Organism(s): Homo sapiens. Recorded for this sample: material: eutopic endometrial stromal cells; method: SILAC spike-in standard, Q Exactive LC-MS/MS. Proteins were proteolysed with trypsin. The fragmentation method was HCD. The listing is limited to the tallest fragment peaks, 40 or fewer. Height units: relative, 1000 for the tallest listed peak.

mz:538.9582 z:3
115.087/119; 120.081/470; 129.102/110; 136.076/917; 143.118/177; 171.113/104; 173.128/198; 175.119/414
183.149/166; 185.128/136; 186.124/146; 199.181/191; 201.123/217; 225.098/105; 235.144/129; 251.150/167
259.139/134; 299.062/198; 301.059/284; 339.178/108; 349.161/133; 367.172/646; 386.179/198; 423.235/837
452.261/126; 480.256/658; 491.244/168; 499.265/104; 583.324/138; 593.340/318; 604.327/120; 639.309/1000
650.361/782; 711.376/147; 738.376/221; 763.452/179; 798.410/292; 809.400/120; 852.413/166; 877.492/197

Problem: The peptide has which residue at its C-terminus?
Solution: Arginine (R).

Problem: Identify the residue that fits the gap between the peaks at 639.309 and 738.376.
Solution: The gap amounts to 99.067; the matching residue is valine (V) at residue mass 99.068.

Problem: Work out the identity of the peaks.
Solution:
175.12 y1
423.24 y3
639.31 y5
738.38 y6
852.41 y7
367.17 b3
480.26 b4
593.34 b5
650.36 b6
763.45 b7
877.49 b8
259.14 y2-NH3
349.16 b3-H2O
115.09 a1
339.18 a3
452.26 a4
143.12 int. LG-CO
171.11 int. LG
173.13 int. VT-CO
201.12 int. VT
225.10 int. SH
251.15 int. HL
120.08 imm(F)

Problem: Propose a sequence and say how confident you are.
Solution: {"(carb)-VSHLLGINVTDFTR": "99%"}

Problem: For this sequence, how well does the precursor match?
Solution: m/z (calc) = 538.9581; error = +0.1 ppm.